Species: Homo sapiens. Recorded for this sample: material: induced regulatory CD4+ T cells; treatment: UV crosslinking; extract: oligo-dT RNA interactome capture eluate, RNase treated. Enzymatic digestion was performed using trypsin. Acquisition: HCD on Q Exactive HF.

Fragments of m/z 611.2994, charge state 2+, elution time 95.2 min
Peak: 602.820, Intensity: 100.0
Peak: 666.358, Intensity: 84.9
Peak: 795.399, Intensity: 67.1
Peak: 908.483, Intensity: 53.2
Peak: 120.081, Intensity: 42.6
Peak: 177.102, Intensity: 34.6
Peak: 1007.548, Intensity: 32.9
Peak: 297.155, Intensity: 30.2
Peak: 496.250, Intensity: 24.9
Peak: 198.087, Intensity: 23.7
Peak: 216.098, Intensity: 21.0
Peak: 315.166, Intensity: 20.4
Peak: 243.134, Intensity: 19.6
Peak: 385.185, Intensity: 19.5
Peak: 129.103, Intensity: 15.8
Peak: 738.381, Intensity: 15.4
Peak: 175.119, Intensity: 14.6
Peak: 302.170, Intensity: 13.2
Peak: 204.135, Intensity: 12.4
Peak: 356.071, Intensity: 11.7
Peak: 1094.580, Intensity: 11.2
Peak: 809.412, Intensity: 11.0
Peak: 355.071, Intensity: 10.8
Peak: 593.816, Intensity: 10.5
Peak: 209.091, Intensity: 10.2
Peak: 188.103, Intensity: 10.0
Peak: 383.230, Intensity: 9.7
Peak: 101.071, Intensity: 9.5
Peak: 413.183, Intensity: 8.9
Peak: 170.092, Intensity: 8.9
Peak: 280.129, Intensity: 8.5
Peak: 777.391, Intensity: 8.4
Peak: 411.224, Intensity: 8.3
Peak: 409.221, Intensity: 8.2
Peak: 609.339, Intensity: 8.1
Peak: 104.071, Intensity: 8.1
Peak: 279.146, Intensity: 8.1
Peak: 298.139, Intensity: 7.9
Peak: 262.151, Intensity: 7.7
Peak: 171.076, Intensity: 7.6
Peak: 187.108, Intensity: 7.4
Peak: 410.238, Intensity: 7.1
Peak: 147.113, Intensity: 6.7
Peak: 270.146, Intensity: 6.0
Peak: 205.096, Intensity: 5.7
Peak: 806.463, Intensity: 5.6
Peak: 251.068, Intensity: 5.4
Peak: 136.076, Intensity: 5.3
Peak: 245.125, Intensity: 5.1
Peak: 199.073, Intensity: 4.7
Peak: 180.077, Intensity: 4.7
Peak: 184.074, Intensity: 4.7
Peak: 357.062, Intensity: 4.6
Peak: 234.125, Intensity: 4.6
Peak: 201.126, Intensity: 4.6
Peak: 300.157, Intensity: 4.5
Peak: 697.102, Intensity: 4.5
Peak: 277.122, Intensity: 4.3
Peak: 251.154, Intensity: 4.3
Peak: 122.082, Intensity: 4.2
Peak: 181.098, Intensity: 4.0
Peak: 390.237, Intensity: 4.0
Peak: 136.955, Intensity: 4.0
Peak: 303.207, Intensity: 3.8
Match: [-17.0265]-QPGFASNFSVGK
Reliability: strong, 90%
Alternative assignments: none
PTMs: cyclisation to pyroglutamate on the N-terminus
Chemical formula: C56H80N14O17
Theoretical neutral mass: 1220.5826 Da
Precursor mass error: +1.4 ppm
Intensity explained: 18%
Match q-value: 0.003
From protein: Tudor domain-containing protein 7 (TDRD7, Q8NHU6)
Position in protein: 125-136
Organism: Homo sapiens
Ion assignments: {"147.11": "y1", "204.14": "y2", "303.21": "y3", "390.24": "y4", "738.38": "y7", "809.41": "y8", "209.09": "b2", "413.18": "b4", "129.10": "y1-H2O", "187.11": "y2-NH3", "181.10": "a2", "385.19": "a4", "101.07": "imm(Q)", "120.08": "imm(F)"}
Likely co-fragmented peptide: QSVLEGLSFSR, 2+, precursor 611.82. Ions: y1 175.12, b2 216.10, y2 262.15, b3 315.17, y3 409.22, y4 496.25, y5 609.34, y6 666.36, y7 795.40, y8 908.48